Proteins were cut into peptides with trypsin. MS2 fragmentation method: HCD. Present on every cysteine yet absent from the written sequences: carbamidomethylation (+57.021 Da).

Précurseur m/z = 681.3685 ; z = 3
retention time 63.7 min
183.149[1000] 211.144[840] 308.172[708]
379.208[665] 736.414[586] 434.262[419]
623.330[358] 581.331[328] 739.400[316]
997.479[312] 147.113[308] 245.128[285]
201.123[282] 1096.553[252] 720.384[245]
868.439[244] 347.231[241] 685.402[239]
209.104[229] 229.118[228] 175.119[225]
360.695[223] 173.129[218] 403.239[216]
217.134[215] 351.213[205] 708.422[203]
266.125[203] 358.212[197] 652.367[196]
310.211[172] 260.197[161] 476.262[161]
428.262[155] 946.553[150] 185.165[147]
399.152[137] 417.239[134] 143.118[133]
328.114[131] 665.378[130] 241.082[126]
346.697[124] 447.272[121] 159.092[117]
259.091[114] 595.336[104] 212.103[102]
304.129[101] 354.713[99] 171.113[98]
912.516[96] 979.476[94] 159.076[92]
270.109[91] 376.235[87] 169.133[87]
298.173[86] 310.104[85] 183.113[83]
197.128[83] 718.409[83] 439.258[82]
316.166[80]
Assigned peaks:
147.113 → y1
260.197 → y2
347.231 → y3
434.262 → y4
581.331 → y5
652.367 → y6
739.400 → y7
868.439 → y8
997.479 → y9
1096.553 → y10
171.113 → b2
308.172 → b3
379.208 → b4
476.262 → b5
623.330 → b6
736.414 → b7
417.239 → b8++
946.553 → b9
979.476 → y9-H2O
718.409 → b7-H2O
143.118 → a2
351.213 → a4
595.336 → a6
708.422 → a7
159.076 → int(SA)
173.129 → int(SL-CO)
183.113 → int(SL-H2O)
183.149 → int(IP-CO)
201.123 → int(SL)
209.104 → int(HA)
211.144 → int(IP)
217.134 → int(PF-CO)
229.118 → int(VE)
241.082 → int(EE-H2O)
245.128 → int(PF)
259.091 → int(EE)
266.125 → int(GHA)
310.211 → int(PLV)
316.166 → int(APF)
358.212 → int(PFI)
439.258 → int(PLVE)
Ranked matches:
1. LGHAPFIPLVEESAFSSLK	99%
Molecular formula: C96H148N22O27
Mass error: -2.3 ppm
Bond coverage: 17 of 18
Residues whose order the peaks leave open: L1-G2